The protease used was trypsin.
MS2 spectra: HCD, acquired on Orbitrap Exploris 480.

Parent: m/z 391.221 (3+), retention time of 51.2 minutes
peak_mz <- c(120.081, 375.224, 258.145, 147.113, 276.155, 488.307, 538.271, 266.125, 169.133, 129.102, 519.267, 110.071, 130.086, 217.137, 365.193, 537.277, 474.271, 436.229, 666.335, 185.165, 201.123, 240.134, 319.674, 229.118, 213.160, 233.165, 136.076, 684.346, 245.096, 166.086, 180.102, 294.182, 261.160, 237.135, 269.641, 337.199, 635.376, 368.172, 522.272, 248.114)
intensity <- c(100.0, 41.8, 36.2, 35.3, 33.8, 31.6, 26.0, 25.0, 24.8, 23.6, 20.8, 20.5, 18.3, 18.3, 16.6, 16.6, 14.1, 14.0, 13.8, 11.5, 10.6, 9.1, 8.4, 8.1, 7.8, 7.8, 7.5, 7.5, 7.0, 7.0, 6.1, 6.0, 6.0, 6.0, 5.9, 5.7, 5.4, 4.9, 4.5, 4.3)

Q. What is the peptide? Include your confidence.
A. GAHVATFLVEK, 99%

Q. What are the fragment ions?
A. 110.071 (Imm-H) | 120.081 (Imm-F) | 129.102 (y1-H2O) | 130.086 (y1-NH3) | 147.113 (y1) | 185.165 (int. LV-CO) | 201.123 (int. VE-CO) | 213.160 (int. LV) | 229.118 (int. VE) | 233.165 (int. FL-CO) | 237.135 (int. HV) | 248.114 (b3-H2O) | 258.145 (y2-H2O) | 261.160 (int. FL) | 266.125 (b3) | 276.155 (y2) | 337.199 (a4) | 365.193 (b4) | 375.224 (y3) | 436.229 (b5) | 488.307 (y4) | 519.267 (b6-H2O) | 537.277 (b6) | 635.376 (y5) | 666.335 (b7-H2O) | 684.346 (b7)

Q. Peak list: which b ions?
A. b3, b4, b5, b6 and b7.

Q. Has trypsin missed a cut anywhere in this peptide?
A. None.

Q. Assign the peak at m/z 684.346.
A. That peak, m/z 684.346, is b7: the first 7 residues (GAHVATF), charge 1+.

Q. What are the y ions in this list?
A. y1, y2, y3, y4 and y5.